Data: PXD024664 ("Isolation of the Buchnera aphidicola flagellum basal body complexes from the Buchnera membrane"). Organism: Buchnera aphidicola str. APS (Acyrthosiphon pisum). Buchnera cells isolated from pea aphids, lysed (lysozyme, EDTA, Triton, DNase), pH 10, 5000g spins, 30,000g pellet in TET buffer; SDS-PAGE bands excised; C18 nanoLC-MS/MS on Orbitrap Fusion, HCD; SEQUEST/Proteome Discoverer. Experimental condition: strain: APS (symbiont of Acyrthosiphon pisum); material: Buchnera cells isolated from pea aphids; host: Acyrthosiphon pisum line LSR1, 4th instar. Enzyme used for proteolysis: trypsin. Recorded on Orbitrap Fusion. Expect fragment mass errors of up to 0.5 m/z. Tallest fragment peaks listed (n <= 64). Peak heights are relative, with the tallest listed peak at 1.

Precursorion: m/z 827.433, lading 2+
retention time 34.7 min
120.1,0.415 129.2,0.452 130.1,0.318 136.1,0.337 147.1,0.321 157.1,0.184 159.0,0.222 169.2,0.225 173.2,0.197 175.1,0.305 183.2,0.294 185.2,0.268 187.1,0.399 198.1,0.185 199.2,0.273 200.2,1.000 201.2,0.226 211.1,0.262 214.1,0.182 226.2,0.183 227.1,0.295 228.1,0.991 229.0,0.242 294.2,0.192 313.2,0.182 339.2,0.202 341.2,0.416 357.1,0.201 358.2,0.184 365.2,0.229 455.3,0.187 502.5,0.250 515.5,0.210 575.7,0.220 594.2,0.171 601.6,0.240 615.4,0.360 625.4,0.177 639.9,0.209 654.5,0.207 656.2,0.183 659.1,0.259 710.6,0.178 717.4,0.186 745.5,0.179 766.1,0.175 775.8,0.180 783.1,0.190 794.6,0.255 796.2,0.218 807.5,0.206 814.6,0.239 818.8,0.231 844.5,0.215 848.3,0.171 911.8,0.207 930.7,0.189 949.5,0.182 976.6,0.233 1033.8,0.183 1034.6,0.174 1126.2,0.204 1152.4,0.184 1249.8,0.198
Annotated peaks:
147.1: y1
294.2: y2
365.2: y3
502.5: y4
615.4: y5
228.1: b2
341.2: b3
455.3: b4
129.2: y1-H2O
211.1: b2-NH3
200.2: a2
313.2: a3
818.8: p-H2O++
Peptide matches:
1) NILNENIDILHAM[Oxidation]K (0.99)
Modified residues: oxidation on M13 | Monoisotopic mass: 1652.8556 Da | Protein: ATP-dependent zinc metalloprotease FtsH (ftsH, P57462)